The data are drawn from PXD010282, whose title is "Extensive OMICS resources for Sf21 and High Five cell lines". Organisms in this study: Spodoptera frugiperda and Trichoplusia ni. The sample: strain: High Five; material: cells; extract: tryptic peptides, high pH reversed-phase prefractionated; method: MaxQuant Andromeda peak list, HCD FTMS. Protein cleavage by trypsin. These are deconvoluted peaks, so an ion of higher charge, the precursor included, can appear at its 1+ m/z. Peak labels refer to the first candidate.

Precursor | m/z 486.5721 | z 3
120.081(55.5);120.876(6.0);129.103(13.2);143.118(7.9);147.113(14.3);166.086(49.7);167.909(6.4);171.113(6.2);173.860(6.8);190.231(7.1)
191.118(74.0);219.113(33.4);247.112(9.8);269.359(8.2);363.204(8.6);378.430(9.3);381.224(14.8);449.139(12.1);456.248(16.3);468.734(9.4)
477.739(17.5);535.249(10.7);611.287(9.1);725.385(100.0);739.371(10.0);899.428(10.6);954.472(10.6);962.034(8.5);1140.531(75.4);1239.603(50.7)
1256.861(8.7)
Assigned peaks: y1 = 147.113; y3 = 381.224; y3^2+ = 191.118; y6 = 739.371; y8 = 954.472; y8^2+ = 477.739; y9^2+ = 535.249; y10 = 1140.531; y11 = 1239.603; b2 = 219.113; y1-H2O = 129.103; y8-H2O^2+ = 468.734; y11-H2O^2+ = 611.287; int. VA-CO = 143.118; int. VA = 171.113; Imm-F = 120.081
Proposed peptide: AFVADSQDDKPHK
Estimated probability: 99%
Modifications: none
Formula: C63H96N18O22
Neutral mass: 1456.694 Da
Order taken from the database: A1-F2, S6-Q7, D8-K10, P11-H12